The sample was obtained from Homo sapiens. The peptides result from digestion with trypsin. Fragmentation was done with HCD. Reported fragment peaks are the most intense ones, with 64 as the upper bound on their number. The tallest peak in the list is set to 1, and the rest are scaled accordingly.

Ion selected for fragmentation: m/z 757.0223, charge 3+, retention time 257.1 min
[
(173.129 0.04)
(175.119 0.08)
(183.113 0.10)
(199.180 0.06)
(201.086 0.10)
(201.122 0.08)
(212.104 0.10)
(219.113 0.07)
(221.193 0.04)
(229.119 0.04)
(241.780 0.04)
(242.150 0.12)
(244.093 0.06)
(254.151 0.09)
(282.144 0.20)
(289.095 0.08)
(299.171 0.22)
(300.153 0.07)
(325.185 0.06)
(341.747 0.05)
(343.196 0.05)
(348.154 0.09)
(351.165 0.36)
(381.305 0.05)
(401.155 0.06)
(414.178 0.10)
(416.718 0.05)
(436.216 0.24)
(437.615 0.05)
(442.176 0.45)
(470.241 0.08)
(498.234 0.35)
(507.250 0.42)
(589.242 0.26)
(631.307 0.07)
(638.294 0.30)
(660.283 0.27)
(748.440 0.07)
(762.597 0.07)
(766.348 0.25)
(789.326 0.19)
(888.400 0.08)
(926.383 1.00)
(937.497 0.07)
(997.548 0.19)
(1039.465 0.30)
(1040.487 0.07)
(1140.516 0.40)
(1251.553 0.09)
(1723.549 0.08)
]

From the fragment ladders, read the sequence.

Since the precursor at m/z 757.0223 has charge 3+, its neutral mass is 2268.045 Da.

y series, C-terminal residue first, counted from water plus a proton (19.018):
y1 175.119: +156.101 = R
y? 436.216: +261.097 = possibly C(+57.02) + T, or F + N, or M(+15.99) + N
y? 507.250: +71.034 = A
y? 638.294: +131.044 = M
y? 766.348: +128.054 = Q
y? 926.383: +160.035 = C(+57.02)
y? 1039.465: +113.082 = L/I
y? 1140.516: +101.051 = T
Going from the last y ion to the whole peptide (MH+): 1128.54 = a stretch that the mass alone does not identify

b-ion ladder, read starting at the N-terminus, from a single proton (1.007):
b? 282.144: +281.137 = a stretch that the mass alone does not identify
b? 442.176: +160.032 = C(+57.02)
b? 589.242: +147.066 = F
b? 660.283: +71.041 = A
b? 789.326: +129.043 = E
b? 888.400: +99.074 = V

From b 888.400, y 1140.516 and the neutral mass: 241.14 = possibly L/I + Q

So far the sequence reads [281.137]C[Carbamidomethyl]FAEV[241.14]TLC[Carbamidomethyl]QMA[261.097]R, with masses in place of the unread parts. Mass does not tell L from I, so L stands for either.

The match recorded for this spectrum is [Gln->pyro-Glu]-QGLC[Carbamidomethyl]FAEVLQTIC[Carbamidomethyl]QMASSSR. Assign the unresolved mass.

[Gln->pyro-Glu]-QGL weighs 281.138, for the gap of 281.137.
LQ weighs 241.143, for the gap of 241.14.
SSS weighs 261.096, for the gap of 261.097.
The whole peptide comes to 2268.034 Da, against 2268.045 measured.

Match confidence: secure, 99%
Annotation: 175.119 y1, 201.086 internal AE, 201.122 internal EV-CO, 219.113 internal FA, 229.119 internal EV, 242.150 internal LQ, 254.151 a3, 282.144 b3, 289.095 internal C[Carbamidomethyl]Q, 300.153 internal AEV, 325.185 internal LQT-H2O, 343.196 internal LQT, 348.154 internal FAE, 414.178 a4, 436.216 y4, 442.176 b4, 507.250 y5, 589.242 b5, 638.294 y6, 660.283 b6, 766.348 y7, 789.326 b7, 888.400 b8, 926.383 y8, 1039.465 y9, 1140.516 y10, 1251.553 y11-NH3